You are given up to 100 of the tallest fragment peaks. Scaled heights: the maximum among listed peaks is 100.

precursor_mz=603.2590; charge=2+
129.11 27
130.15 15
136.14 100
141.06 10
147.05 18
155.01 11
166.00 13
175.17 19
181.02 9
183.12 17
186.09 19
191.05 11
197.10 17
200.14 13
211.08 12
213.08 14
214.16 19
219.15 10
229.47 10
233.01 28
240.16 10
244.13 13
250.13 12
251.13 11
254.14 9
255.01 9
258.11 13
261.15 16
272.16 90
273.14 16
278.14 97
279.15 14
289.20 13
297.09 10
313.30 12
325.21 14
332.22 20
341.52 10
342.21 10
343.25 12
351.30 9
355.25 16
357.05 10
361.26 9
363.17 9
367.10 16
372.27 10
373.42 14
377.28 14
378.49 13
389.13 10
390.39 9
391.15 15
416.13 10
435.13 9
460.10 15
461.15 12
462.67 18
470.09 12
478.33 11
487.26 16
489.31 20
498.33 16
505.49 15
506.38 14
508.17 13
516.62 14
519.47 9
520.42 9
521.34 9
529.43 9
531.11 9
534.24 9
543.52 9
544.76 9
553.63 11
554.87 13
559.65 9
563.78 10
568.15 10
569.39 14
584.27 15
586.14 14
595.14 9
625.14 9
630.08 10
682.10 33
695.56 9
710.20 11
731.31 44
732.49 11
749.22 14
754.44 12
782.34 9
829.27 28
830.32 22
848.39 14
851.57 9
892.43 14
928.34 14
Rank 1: YNVFNDT[Phospho]PR, 0.99
Formula: C50H73N14O19P; Monoisotopic mass: 1204.4914 Da; Matched intensity: 27%; Backbone bonds with an ion: 6 of 8; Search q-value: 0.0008; From protein: Nucleoporin POM152 (POM152, P39685); Position in protein: 5-13; Species: Saccharomyces cerevisiae; Residues the ladder does not order: Y1-N2, D6-T7
Ions assigned: 175.17 y1, 250.13 a2, 254.14 y2-H2O, 261.15 b2-NH3, 272.16 y2, 278.14 b2, 355.25 y3-H3PO4, 435.13 y3-H2O, 568.15 y4, 584.27 y5-H3PO4, 682.10 y5, 731.31 y6-H3PO4, 732.49 y6-H3PO4 13C, 829.27 y6, 928.34 y7

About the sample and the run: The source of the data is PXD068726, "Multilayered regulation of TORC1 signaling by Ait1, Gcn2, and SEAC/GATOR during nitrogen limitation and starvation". The sample was taken from Saccharomyces cerevisiae. The enzyme used for digestion was trypsin. What were the spectra measured on? Orbitrap Fusion Lumos. MS2 resolution: low (0.5 m/z tolerance).